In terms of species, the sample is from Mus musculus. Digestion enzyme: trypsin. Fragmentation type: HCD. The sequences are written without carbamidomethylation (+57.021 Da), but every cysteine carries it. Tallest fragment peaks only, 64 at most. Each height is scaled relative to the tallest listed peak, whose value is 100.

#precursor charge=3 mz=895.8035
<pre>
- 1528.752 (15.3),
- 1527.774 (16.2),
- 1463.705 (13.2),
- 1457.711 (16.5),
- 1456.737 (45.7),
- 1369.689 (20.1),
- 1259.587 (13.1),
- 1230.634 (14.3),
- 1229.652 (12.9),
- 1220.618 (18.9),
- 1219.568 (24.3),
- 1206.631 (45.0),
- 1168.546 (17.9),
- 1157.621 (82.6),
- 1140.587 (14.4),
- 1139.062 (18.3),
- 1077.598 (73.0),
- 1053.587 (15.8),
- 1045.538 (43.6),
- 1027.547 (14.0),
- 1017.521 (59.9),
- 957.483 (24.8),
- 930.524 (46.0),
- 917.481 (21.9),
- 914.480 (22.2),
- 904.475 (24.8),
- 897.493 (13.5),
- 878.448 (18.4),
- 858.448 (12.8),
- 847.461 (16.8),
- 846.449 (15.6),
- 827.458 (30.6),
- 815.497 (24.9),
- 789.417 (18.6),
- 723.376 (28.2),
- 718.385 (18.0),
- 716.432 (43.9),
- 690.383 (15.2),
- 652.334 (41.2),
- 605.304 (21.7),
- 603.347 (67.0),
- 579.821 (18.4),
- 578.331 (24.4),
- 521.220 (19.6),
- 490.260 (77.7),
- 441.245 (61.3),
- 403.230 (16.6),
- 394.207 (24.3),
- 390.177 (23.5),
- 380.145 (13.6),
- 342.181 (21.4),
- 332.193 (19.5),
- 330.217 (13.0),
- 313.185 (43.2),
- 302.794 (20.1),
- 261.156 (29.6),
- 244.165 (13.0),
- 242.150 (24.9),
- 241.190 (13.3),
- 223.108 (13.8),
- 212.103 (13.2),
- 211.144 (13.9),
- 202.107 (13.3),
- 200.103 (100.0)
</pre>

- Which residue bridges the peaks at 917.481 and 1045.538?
  The residue matching the gap of 128.057 is glutamine (Q), residue mass 128.059.

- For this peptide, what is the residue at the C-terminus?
  Lysine, i.e. K.

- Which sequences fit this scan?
  AQLQPNPPAQLASYEFDVLISAAGGK
Posterior probability: 99%

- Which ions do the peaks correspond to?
  b2	200.103
int PN	212.103
int QL	242.150
y3	261.156
b3	313.185
y4	332.193
int SYE	380.145
int PPAQ	394.207
y5	403.230
b4	441.245
y6	490.260
int PPAQLA	578.331
y7	603.347
int PNPPAQ	605.304
b6	652.334
y8	716.432
y9	815.497
b8	846.449
b9	917.481
y10	930.524
y20^2	1017.521
b10-H2O	1027.547
b10	1045.538
y11	1077.598
y12	1206.631
b12	1229.652
y13	1369.689
y14	1456.737
y15	1527.774

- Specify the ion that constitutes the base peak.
  At m/z 200.103: b2, corresponding to the first 2 residues (AQ), charge 1+.

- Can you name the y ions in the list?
  y3, y4, y5, y6, y7, y8, y9, y10, y11, y12, y13, y14, y15 and y20.